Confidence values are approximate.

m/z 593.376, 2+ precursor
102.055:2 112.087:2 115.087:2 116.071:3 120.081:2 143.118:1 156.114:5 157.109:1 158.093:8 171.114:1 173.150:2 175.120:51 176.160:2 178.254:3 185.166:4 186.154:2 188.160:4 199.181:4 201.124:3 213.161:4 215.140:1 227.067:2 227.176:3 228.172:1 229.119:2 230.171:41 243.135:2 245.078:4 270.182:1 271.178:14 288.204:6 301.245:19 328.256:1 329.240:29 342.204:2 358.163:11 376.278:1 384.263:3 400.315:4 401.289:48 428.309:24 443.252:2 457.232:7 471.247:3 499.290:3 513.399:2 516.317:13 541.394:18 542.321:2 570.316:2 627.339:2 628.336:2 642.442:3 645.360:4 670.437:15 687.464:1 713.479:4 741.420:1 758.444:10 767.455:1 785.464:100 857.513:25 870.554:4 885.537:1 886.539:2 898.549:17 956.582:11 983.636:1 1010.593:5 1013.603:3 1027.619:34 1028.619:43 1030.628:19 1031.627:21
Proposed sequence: (tmt)-VVLEDILR (0.99)
Formula: C51[13C]4H97N12[15N]O15
Theoretical neutral mass: 1184.7332 Da
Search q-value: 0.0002
Protein: L-threonine dehydratase (ilvA, B8FYH6)
Position in protein: 4-11
Species: Desulfitobacterium hafniense
Observed mass: 1184.737 Da
Order not shown by the fragments: none
Ions assigned:
ion	m/z
immonium E	102.055
immonium R-NH3	112.087
y1-H2O	157.109
y1-NH3	158.093
y1	175.120
int(VL-CO)	185.166
int(IL-CO)	199.181
int(DI-CO)	201.124
int(VL)	213.161
int(LE-CO)	215.140
int(ED-H2O)	227.067
int(IL)	227.176
int(DI)	229.119
whole tag	230.171
int(LE)	243.135
int(ED)	245.078
y2-NH3	271.178
y2	288.204
a1	301.245
b1	329.240
int(VLE)	342.204
int(LED)	358.163
y3-NH3	384.263
a2	400.315
y3	401.289
b2	428.309
int(VLED)	457.232
int(LEDI)	471.247
y4-NH3	499.290
a3	513.399
y4	516.317
b3	541.394
y5-NH3	628.336
a4	642.442
y5	645.360
b4	670.437
y6-NH3	741.420
y6	758.444
b5-H2O	767.455
b5	785.464
y7	857.513
a6	870.554
b6	898.549

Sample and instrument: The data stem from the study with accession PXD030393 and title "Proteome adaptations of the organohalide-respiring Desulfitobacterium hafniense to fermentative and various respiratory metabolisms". Organism of origin: Desulfitobacterium hafniense DCB-2. Sample conditions: strain: DCB-2; material: cells; extract: OFF-Gel peptide fraction; fraction: 02. enzyme=trypsin. Instrument: Orbitrap Fusion Lumos, HCD.